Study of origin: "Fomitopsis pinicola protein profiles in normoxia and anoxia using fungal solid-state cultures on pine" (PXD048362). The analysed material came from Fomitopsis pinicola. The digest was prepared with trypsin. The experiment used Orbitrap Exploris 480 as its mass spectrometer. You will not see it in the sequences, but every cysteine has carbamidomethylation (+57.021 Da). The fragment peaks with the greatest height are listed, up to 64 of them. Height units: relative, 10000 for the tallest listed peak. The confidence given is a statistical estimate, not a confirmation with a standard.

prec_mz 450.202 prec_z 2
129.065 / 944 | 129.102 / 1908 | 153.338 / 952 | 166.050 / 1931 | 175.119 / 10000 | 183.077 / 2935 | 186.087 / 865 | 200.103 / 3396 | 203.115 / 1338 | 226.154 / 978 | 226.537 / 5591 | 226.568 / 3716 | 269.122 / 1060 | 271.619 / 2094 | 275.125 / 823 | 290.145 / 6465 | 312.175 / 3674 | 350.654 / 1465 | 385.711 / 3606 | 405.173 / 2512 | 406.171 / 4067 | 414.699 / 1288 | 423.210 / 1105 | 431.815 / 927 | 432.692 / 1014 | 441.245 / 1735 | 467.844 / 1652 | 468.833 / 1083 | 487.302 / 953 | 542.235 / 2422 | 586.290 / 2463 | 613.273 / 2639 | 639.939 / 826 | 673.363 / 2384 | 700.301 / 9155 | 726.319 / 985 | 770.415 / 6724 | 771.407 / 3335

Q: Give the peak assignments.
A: y(1) at 175.119; y(2) at 290.145; y(3) at 405.173; y(4) at 542.235; y(4)++ at 271.619; y(5) at 613.273; y(6) at 700.301; y(6)++ at 350.654; b(2) at 200.103; y(7)-NH3++ at 406.171; b(2)-NH3 at 183.077; b(3)-H2O at 269.122

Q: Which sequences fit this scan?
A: AQSAHDDR
Posterior probability: 99%

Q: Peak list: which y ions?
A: y1, y2, y3, y4, y5 and y6.